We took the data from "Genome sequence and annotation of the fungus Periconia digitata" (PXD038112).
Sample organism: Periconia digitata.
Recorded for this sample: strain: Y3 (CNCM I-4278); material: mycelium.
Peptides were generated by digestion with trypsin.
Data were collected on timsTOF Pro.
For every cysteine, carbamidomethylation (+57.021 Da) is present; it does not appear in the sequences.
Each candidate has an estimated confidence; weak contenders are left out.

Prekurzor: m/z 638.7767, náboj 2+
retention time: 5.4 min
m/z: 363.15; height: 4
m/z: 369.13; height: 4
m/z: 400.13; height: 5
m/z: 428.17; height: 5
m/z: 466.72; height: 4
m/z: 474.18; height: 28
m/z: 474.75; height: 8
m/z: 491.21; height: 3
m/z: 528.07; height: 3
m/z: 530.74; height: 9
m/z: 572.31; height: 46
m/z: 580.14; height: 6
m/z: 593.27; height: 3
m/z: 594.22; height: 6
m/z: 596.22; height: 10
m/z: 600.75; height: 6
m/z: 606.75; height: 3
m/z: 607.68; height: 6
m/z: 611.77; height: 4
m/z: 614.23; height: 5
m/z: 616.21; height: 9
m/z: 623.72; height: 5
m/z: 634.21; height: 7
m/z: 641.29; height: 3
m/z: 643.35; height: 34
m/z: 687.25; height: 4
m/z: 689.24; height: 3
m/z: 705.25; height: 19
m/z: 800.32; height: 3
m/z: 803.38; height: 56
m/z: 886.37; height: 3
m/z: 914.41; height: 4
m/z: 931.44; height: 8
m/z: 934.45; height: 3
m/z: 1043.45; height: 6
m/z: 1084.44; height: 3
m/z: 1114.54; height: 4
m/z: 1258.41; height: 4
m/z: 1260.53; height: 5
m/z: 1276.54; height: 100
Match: SEEQCAPVNSR
Reliability: 0.99
Mods: only the fixed ones
Calculated mass: 1275.5514 Da
Precursor error: -9.8 ppm
Intensity explained: 49%
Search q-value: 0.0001
Taxon: Periconia digitata
Stretches of unproven order: S1-E2, P7-R11
Peak identities: 803.38 is y7, 572.31 is y5, 643.35 is y6, 474.18 is b4, 705.25 is b6, 530.74 is y9^2, 931.44 is y8, 634.21 is b5, 1043.45 is y9-NH3, 914.41 is y8-NH3, 1084.44 is b10-H2O